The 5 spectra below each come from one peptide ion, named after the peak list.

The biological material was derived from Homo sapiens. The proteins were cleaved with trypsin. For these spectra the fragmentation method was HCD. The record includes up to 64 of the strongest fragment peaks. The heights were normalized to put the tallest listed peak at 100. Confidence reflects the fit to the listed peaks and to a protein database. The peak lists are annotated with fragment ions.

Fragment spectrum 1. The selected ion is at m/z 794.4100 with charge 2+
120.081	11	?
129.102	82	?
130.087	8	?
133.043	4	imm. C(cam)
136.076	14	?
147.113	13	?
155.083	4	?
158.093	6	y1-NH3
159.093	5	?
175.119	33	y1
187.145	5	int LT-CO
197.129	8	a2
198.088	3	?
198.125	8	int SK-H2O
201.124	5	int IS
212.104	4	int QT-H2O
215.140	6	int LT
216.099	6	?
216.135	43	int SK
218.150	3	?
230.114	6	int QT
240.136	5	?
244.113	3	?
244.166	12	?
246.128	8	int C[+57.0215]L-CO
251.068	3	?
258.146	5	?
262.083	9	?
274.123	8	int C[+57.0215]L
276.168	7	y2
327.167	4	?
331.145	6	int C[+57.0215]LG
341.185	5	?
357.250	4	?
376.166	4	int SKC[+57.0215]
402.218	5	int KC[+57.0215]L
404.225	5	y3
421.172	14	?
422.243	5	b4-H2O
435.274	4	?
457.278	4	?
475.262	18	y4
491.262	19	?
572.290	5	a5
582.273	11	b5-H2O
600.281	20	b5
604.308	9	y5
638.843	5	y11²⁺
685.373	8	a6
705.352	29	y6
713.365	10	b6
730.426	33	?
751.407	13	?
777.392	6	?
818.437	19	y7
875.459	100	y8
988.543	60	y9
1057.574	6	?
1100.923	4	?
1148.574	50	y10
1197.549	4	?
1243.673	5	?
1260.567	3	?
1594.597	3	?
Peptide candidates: {"[-17.0265]-QISKC[+57.0215]LGLTEAQTR": 0.99}
Monoisotopic mass: 1586.8086 Da
Error: -2.0 ppm
Backbone bonds with an ion: 11 of 13
Measured neutral mass: 1586.805 Da
Residues the ladder does not order: Q1-S3

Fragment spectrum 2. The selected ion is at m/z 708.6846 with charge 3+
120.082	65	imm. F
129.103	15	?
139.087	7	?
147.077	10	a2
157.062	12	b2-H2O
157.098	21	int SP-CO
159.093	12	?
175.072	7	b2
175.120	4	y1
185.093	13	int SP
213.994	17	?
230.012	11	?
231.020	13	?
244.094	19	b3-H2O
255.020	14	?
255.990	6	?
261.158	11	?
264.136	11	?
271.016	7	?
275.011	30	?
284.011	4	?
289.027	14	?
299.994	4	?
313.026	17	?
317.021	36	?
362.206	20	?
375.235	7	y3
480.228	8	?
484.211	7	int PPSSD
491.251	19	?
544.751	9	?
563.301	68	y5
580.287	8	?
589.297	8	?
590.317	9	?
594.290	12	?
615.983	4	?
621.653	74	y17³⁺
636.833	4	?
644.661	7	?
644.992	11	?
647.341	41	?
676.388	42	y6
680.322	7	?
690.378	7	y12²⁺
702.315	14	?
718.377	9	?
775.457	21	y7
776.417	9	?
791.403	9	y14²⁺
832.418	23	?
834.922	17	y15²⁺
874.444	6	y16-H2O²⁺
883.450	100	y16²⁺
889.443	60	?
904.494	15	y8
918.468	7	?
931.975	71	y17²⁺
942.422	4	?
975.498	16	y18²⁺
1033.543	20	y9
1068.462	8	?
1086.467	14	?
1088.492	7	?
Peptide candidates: {"SSSPPSSDFAKEEVIGMVTR": 0.99}
Monoisotopic mass: 2123.0205 Da
Error: +5.4 ppm
Backbone bonds with an ion: 13 of 19
Measured neutral mass: 2123.032 Da
Residues the ladder does not order: S7-D8, F9-K11, G16-M17, V18-T19

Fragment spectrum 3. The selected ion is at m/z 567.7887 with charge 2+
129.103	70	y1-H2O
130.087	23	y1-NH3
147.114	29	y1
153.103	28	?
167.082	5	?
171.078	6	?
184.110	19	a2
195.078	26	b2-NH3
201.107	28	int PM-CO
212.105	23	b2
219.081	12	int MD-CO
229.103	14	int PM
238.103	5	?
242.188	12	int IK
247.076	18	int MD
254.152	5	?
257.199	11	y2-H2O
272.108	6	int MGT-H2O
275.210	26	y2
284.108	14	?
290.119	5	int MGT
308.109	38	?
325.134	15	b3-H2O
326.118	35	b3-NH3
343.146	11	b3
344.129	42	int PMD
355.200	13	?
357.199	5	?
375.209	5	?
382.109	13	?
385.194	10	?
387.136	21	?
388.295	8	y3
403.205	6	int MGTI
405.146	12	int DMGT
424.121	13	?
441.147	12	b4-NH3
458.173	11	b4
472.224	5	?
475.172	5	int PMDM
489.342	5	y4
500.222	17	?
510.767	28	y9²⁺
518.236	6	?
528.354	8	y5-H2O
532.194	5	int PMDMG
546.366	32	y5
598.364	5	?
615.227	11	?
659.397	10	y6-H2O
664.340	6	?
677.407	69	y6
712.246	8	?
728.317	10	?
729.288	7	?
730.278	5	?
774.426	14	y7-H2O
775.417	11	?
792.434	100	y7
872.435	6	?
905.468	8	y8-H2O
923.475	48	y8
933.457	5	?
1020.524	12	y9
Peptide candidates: {"NPMDMGTIKK": 0.99}
Monoisotopic mass: 1133.5573 Da
Error: +4.9 ppm
Backbone bonds with an ion: 9 of 9
Measured neutral mass: 1133.563 Da
Residues the ladder does not order: none

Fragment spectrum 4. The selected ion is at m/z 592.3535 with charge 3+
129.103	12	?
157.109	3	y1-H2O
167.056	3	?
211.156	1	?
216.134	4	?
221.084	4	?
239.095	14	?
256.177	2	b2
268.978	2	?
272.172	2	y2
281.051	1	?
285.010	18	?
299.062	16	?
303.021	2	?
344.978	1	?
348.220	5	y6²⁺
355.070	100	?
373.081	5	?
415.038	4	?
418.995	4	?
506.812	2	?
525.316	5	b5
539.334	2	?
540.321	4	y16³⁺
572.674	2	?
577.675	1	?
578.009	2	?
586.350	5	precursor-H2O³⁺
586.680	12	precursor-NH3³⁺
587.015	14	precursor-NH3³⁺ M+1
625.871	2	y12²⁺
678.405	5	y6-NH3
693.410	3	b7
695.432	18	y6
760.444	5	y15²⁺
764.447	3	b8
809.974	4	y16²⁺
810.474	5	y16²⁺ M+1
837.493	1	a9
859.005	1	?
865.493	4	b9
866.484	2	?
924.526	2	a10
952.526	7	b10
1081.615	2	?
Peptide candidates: {"RVPTAPAATSKPGLRPR": 0.99}
Monoisotopic mass: 1774.0326 Da
Error: +3.4 ppm
Backbone bonds with an ion: 9 of 16
Measured neutral mass: 1774.039 Da
Residues the ladder does not order: P3-A5, P6-A7, P12-R15, P16-R17

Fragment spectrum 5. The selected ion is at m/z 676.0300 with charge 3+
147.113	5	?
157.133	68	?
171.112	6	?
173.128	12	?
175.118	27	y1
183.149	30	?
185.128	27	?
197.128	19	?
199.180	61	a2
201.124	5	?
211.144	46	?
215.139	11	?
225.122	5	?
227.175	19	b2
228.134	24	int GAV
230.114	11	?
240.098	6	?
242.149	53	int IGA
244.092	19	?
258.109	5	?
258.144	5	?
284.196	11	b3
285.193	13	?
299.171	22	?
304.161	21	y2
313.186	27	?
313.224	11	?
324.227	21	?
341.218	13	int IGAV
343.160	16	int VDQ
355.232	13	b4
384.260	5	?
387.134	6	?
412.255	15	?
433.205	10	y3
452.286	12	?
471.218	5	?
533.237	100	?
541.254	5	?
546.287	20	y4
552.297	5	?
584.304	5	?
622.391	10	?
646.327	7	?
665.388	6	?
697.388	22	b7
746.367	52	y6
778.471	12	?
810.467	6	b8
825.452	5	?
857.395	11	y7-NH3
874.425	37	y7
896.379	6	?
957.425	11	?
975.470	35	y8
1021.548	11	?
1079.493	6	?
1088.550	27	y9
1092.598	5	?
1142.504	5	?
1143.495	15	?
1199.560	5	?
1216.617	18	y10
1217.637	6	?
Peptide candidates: {"IIGAVDQIQLTQAQ[+0.9840]LEER": 0.99}
Monoisotopic mass: 2025.0742 Da
Error: -3.0 ppm
Backbone bonds with an ion: 13 of 17
Measured neutral mass: 2025.068 Da
Residues the ladder does not order: V5-Q7, A13-Q14